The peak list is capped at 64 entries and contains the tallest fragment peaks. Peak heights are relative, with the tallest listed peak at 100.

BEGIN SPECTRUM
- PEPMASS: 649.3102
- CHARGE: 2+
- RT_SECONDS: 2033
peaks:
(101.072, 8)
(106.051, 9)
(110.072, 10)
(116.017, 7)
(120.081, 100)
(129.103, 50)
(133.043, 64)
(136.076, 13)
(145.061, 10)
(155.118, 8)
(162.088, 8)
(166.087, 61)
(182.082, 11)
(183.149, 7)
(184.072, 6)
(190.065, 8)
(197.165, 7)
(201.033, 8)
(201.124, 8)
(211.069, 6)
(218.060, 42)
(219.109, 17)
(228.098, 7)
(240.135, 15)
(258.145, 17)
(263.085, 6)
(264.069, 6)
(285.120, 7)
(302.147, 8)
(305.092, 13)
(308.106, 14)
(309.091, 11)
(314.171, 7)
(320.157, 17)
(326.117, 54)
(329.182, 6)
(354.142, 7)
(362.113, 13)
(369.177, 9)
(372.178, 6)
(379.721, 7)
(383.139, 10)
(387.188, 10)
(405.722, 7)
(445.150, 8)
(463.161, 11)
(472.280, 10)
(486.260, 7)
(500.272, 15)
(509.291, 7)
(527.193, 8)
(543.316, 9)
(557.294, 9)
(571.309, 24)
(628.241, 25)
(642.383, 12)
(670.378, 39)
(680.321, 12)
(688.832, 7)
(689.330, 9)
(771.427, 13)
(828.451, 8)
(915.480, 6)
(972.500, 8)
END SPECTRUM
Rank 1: KEEIAVTGSGC[Carbamidomethyl]F, probability 0.99
Theoretical neutral mass: 1296.6020 Da | Mass error: +3.0 ppm | Share of listed intensity explained: 67% | Observed mass: 1296.606 Da
What each peak is:
y1+ +F: 166.087
y2+ +C[Carbamidomethyl]: 326.117
y3+ +G: 383.139
y5+ +GS: 527.193
y6+ +T: 628.241
b2+ +KE: 258.145
b3+ +E: 387.188
b4+ +I: 500.272
b5+ +A: 571.309
b6+ +V: 670.378
b7+ +T: 771.427
b8+ +G: 828.451
b9+ +S: 915.480
b10+ +G: 972.500
y2-H2O+: 308.106
b2-H2O+: 240.135
b3-H2O+: 369.177
b8-H2O++: 405.722
a4+: 472.280
a5+: 543.316
a6+: 642.383
internal-GS: 145.061
internal-GC[Carbamidomethyl]-CO: 190.065
internal-VT: 201.124
internal-GC[Carbamidomethyl]: 218.060
internal-SGC[Carbamidomethyl]: 305.092
internal-EIA: 314.171
internal-AVTG: 329.182
internal-GSGC[Carbamidomethyl]: 362.113
internal-EEI: 372.178
immonium F: 120.081
immonium C(cam): 133.043

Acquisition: Organism of origin: Macrostomum lignano. Conditions of this sample: strain: DV1; material: tail tissue; extract: deglycosylated. Proteins were proteolysed with Lys-N. Acquisition details: instrument Q Exactive, fragmentation HCD.